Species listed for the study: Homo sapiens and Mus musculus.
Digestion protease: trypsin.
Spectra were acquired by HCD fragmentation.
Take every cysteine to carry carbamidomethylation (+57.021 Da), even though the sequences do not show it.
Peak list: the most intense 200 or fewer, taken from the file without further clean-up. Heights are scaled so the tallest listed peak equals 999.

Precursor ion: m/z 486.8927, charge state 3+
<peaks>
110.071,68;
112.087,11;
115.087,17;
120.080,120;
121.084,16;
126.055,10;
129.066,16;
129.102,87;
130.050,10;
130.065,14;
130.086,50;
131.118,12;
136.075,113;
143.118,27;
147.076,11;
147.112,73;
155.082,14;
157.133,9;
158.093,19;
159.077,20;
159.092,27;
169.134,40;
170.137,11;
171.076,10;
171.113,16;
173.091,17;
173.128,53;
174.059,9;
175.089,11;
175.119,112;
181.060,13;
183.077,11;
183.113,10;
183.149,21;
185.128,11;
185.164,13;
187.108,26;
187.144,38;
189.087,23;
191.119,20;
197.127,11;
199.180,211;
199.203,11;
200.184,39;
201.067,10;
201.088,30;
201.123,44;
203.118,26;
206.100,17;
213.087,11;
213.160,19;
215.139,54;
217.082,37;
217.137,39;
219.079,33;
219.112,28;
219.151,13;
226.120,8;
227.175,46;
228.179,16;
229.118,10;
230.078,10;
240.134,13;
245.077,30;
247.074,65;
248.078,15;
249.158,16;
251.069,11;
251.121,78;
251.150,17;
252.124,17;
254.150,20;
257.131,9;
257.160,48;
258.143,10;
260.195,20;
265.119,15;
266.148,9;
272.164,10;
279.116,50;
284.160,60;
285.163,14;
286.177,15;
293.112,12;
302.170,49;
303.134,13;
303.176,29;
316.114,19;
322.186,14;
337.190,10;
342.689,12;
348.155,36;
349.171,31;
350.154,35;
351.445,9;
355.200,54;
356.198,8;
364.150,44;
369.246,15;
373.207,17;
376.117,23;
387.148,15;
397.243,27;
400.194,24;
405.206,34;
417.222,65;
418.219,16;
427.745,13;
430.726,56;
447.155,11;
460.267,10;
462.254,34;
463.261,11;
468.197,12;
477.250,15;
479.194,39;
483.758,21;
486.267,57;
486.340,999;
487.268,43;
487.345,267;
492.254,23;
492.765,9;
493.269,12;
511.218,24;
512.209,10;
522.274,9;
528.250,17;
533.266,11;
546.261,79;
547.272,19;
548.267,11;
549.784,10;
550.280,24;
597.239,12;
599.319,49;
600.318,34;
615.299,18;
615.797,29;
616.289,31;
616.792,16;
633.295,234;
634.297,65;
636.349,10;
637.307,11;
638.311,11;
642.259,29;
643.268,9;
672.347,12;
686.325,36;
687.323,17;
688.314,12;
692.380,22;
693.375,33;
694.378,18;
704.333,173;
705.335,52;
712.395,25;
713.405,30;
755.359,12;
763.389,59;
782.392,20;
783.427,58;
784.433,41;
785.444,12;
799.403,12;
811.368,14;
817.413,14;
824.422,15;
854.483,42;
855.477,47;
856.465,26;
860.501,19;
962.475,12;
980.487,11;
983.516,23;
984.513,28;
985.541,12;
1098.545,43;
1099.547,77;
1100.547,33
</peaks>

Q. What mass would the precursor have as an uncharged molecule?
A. The calculation (m/z − 1.00728) × 3 returns 1457.656 Da.

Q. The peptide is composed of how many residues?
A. Residue count: 12.

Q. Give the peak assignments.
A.
mz,ion
633.295,y5
704.333,y6
120.080,immonium F
136.075,immonium Y
175.119,y1
546.261,y4
251.121,a2
634.297,y5 iso1
417.222,y3
705.335,y6 iso1
279.116,b2
364.150,AEY internal
479.194,b4
348.155,FAE internal
686.325,y6-H2O
350.154,b3
642.259,b5
400.194,y3-NH3
511.218,FAEY internal
158.093,y1-NH3
252.124,a2 iso1
687.323,y6-H2O iso1
528.250,y4-H2O
121.084,immonium F iso1
265.119,y4-NH3(2+)
817.413,y7
799.403,y7-H2O
962.475,y8-H2O
112.087,immonium R-NH3
980.487,y8
643.268,b5 iso1

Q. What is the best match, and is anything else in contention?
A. MFAEYLASENQR, confident, 99%